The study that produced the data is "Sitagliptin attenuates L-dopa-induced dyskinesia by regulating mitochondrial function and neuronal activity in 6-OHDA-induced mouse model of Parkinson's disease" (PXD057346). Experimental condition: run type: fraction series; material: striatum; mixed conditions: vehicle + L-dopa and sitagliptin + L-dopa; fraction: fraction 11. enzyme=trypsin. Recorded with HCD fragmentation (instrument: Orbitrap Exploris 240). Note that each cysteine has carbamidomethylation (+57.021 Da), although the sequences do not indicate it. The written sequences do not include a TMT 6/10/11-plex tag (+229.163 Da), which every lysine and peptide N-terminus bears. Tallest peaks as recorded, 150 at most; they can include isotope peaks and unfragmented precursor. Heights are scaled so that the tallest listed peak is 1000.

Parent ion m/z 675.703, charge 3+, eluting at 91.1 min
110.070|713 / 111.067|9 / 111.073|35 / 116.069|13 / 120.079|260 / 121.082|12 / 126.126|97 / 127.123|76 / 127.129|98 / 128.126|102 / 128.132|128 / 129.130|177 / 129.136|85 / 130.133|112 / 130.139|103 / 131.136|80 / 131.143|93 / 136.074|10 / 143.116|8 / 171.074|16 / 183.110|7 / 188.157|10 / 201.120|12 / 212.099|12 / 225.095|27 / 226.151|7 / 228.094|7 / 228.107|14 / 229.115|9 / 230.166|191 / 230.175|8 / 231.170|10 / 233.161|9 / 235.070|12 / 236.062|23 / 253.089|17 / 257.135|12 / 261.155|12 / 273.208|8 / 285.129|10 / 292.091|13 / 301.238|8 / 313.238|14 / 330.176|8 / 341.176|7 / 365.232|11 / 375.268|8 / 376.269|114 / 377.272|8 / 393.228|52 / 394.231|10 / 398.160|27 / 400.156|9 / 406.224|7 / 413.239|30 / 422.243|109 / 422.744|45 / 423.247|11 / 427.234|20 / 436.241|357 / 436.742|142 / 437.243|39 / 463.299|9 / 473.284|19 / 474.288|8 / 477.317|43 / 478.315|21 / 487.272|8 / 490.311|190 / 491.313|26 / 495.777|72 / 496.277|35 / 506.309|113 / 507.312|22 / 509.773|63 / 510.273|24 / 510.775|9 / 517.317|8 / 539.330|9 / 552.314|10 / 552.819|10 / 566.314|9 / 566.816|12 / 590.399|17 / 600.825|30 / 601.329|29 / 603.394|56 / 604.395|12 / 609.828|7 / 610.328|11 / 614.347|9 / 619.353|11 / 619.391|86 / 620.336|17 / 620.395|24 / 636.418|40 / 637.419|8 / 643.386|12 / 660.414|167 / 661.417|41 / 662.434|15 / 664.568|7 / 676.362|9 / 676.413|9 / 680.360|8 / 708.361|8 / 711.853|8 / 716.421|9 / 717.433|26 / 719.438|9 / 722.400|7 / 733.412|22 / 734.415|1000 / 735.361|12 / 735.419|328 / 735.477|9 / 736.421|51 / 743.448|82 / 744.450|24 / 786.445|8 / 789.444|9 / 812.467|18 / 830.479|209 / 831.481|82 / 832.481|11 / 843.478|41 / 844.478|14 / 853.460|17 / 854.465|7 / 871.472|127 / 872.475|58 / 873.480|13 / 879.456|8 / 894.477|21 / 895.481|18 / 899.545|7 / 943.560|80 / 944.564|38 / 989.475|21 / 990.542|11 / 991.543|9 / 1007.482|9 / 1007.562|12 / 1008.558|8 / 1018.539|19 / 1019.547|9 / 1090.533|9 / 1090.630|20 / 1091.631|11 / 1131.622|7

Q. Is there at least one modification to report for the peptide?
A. Yes. To be listed: oxidation on M9.

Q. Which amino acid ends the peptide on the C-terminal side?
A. K, lysine.

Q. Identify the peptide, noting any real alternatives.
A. YLLDHFLSM[+15.9949]GINK, probability 99%

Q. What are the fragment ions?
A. 110.070 -> immonium H, 111.073 -> immonium H 13C, 120.079 -> immonium F, 121.082 -> immonium F 13C, 126.126 -> tag reporter, 127.123 -> tag reporter, 127.129 -> tag reporter, 128.126 -> tag reporter, 128.132 -> tag reporter, 129.130 -> tag reporter, 129.136 -> tag reporter, 130.133 -> tag reporter, 130.139 -> tag reporter, 131.136 -> tag reporter, 131.143 -> tag reporter, 136.074 -> immonium Y, 183.110 -> LS-H2O internal, 201.120 -> LS internal, 225.095 -> DH-CO internal, 229.115 -> LD internal, 230.166 -> cleaved tag, 231.170 -> cleaved tag 13C, 233.161 -> FL-CO internal, 235.070 -> SM[+15.9949] internal, 253.089 -> DH internal, 257.135 -> HF-CO internal, 261.155 -> FL internal, 285.129 -> HF internal, 292.091 -> SM[+15.9949]G internal, 365.232 -> a1, 376.269 -> y1, 377.272 -> y1 13C, 393.228 -> b1, 394.231 -> b1 13C, 400.156 -> DHF internal, 427.234 -> b5-H2O²⁺, 436.241 -> b5²⁺, 436.742 -> b5²⁺ 13C, 437.243 -> b5²⁺ 13C2, 473.284 -> y2-NH3, 474.288 -> y2-NH3 13C, 490.311 -> y2, 491.313 -> y2 13C, 506.309 -> b2, 507.312 -> b2 13C, 509.773 -> b6²⁺, 510.273 -> b6²⁺ 13C, 510.775 -> b6²⁺ 13C2, 566.314 -> b7²⁺, 566.816 -> b7²⁺ 13C, 600.825 -> b8-H2O²⁺, 601.329 -> b8-H2O²⁺ 13C, 603.394 -> y3, 604.395 -> y3 13C, 609.828 -> b8²⁺, 619.391 -> b3, 620.395 -> b3 13C, 643.386 -> y4-NH3, 660.414 -> y4, 661.417 -> y4 13C, 711.853 -> b10²⁺, 734.415 -> b4, 735.419 -> b4 13C, 736.421 -> b4 13C2, 743.448 -> y5-CH4SO, 744.450 -> y5-CH4SO 13C, 830.479 -> y6-CH4SO, 831.481 -> y6-CH4SO 13C, 832.481 -> y6-CH4SO 13C2, 843.478 -> a5, 844.478 -> a5 13C, 853.460 -> b5-H2O, 854.465 -> b5-H2O 13C, 871.472 -> b5, 872.475 -> b5 13C, 873.480 -> b5 13C2, 894.477 -> y6, 895.481 -> y6 13C, 943.560 -> y7-CH4SO, 944.564 -> y7-CH4SO 13C, 990.542 -> y7-NH3, 991.543 -> y7-NH3 13C, 1007.562 -> y7, 1008.558 -> y7 13C, 1018.539 -> b6, 1019.547 -> b6 13C, 1090.630 -> y8-CH4SO, 1091.631 -> y8-CH4SO 13C, 1131.622 -> b7

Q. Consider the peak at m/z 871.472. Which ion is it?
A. m/z 871.472: b5, the first 5 residues (YLLDH), charge 1+.